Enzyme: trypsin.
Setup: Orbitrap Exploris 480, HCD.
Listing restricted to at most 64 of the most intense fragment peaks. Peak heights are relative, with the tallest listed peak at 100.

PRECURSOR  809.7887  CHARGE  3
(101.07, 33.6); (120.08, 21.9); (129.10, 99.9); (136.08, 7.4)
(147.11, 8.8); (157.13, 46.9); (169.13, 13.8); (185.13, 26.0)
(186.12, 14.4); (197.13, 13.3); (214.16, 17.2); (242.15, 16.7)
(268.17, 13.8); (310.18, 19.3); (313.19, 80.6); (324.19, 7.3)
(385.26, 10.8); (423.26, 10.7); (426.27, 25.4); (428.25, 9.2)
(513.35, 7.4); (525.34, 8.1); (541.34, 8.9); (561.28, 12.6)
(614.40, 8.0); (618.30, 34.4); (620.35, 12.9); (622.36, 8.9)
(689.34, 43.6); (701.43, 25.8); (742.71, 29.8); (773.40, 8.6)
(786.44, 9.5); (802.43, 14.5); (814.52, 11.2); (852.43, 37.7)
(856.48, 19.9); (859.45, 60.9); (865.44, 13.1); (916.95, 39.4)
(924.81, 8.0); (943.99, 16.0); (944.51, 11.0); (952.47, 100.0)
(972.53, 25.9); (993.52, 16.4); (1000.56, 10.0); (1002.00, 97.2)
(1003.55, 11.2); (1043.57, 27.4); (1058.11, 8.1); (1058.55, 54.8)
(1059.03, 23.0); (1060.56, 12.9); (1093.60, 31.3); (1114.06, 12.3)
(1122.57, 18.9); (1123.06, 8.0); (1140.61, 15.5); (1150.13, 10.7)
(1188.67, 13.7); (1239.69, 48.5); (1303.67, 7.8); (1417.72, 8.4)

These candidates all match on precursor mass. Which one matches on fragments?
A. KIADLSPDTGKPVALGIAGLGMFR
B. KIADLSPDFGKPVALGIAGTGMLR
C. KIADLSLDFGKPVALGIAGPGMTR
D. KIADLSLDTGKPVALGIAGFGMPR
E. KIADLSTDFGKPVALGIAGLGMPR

KIADLSLDFGKPVALGIAGPGMTR, labeled C. Ion types: b and y; matched: 6 for A, 6 for B, 19 for C, 11 for D and 6 for E.

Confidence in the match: 99%
Peak labels: 561.28 (y5) | 618.30 (y6) | 689.34 (y7) | 802.43 (y8) | 859.45 (y9) | 972.53 (y10) | 1043.57 (y11) | 1239.69 (y13) | 620.35 (y13++) | 786.44 (y16++) | 1000.56 (y20++) | 1093.60 (y22++) | 1150.13 (y23++) | 428.25 (b4) | 541.34 (b5) | 856.48 (b8) | 1003.55 (b9) | 1060.56 (b10) | 1188.67 (b11) | 242.15 (internal-ALG) | 268.17 (internal-PVA) | 120.08 (imm. F)
Another precursor seems to contribute: AIQIVAESAQNYFKNEAQLYK, 3+, precursor 810.09. Ions: 147.11 (y1) | 185.13 (b2) | 310.18 (y2) | 313.19 (b3) | 423.26 (y3) | 426.27 (b4) | 525.34 (b5) | 622.36 (y5) | 865.44 (y7) | 1140.61 (y9) | 1303.67 (y10) | 1417.72 (y11)